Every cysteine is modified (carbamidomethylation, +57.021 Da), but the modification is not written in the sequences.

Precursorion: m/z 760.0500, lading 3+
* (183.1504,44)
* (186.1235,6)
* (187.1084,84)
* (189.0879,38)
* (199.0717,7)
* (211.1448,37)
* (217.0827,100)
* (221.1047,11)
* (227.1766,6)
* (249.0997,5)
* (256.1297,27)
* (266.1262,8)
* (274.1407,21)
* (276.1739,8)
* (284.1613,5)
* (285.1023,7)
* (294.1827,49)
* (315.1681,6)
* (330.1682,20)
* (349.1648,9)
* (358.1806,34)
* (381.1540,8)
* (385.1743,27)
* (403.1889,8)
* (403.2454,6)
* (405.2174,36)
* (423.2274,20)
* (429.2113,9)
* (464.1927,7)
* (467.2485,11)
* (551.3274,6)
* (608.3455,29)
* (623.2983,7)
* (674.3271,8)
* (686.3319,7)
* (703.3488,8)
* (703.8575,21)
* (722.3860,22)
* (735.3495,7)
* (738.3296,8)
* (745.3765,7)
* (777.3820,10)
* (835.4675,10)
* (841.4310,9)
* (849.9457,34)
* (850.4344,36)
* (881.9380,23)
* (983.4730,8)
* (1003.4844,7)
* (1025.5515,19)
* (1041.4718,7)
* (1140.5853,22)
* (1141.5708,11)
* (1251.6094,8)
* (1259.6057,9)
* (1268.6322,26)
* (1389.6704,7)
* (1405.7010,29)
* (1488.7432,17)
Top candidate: SVSELPIM[Oxidation]HQDW[Trp->Kynurenin]LNGKEFK
Probability correct: 0.85
Theoretical neutral mass: 2277.1100 Da | Mass error: +8.0 ppm | Bond coverage: 14 of 18 | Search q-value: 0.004 | Observed mass: 2277.128 Da
Assigned peaks:
294.18	y2
423.23	y3
551.33	y4
608.35	y5
722.39	y6
835.47	y7
1025.55	y8
1140.59	y9
1268.63	y10
1405.70	y11
703.35	y11++
881.94	y14++
187.11	b2
274.14	b3
403.19	b4
276.17	y2-H2O
405.22	y3-H2O
1251.61	y10-NH3
256.13	b3-H2O
385.17	b4-H2O
183.15	internal LP-CO
186.12	internal GK
189.09	internal SE-CO
199.07	internal SE-H2O
211.14	internal LP
217.08	internal SE
266.13	internal HQ
285.10	internal M[Oxidation]H
315.17	internal GKE
330.17	internal SEL
358.18	internal PIM[Oxidation]
381.15	internal HQD
429.21	internal NGKE
623.30	internal PIM[Oxidation]HQ
738.33	internal PIM[Oxidation]HQD

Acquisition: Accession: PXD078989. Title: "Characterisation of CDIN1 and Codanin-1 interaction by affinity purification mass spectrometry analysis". organism=Homo sapiens. Experimental condition: strain: HUDEP-2. The sample was digested using trypsin. Spectra were recorded on Q Exactive using HCD fragmentation.